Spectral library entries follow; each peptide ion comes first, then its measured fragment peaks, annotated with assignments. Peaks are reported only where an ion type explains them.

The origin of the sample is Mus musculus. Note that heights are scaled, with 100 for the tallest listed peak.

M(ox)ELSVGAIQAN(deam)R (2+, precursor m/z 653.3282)
158.0928 | 12% <y1-NH3+>
175.1196 | 86% <y1+>
213.0877 | 26% <b2-CH4SO+>
242.1505 | 21% <internal GAI>
244.1296 | 11% <internal SVG>
249.0909 | 60% <a2+>
259.0754 | 34% <b2-H2O+>
273.1201 | 15% <y2-NH3+>
277.0860 | 65% <b2+>
315.1669 | 16% <internal SVGA>
326.1716 | 42% <b3-CH4SO+>
361.1840 | 13% <y3+>
390.1703 | 40% <b3+>
472.2162 | 13% <y4-NH3+>
489.2432 | 18% <y4+>
602.3277 | 16% <y5+>
673.3651 | 16% <y6+>
730.3864 | 90% <y7+>
829.4551 | 45% <y8+>
916.4875 | 100% <y9+>
1029.5715 | 33% <y10+>
Probability correct: 99%